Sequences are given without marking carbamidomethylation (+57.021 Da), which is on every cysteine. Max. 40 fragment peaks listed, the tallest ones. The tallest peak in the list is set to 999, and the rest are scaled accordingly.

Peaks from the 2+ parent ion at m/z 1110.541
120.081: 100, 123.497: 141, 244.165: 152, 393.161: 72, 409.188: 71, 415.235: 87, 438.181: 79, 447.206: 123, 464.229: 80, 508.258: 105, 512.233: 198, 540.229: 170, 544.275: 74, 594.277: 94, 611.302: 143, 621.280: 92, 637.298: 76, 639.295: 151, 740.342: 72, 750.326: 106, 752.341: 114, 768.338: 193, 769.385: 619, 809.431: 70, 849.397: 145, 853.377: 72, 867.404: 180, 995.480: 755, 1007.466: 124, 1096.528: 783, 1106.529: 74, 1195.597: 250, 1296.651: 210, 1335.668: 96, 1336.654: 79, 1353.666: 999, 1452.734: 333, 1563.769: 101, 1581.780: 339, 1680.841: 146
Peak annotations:
244.165	y2 +PK
415.235	y4 +GN
544.275	y5 +E
769.385	y7 +PQ
995.480	y9 +PE
1096.528	y10 +T
1195.597	y11 +V
1296.651	y12 +T
1353.666	y13 +G
1452.734	y14 +V
1581.780	y15 +E
1680.841	y16 +V
393.161	b4
540.229	b5 +F
639.295	b6 +V
768.338	b7 +E
867.404	b8 +V
1335.668	y13-18
1336.654	y13-17
1563.769	y15-18
621.280	b6-18
750.326	b7-18
849.397	b8-18
1007.466	b10-18
1106.529	b11-18
512.233	a5
611.302	a6
740.342	a7
409.188	int GFGF
120.081	imm F
Leading candidate: MGFGFVEVGTVTPEPQEGNPK, 99%
Modified residues: none | Formula: C99H150N24O32S | Calculated monoisotopic mass: 2219.0569 Da | Protein: Dihydroorotate dehydrogenase (quinone), mitochondrial (DHODH, A0A8V0XXT5) | Residues: 102-122 | Neutral mass: 2219.067 Da | Stretches of unproven order: M1-G4, P13-E14, P15-Q16, G18-N19, P20-K21

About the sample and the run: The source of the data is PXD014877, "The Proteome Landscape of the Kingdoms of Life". Conditions of this sample: organism: Gallus gallus; fraction: high-pH fraction 7. Digested with trypsin. How were the spectra acquired? On Q Exactive, using HCD.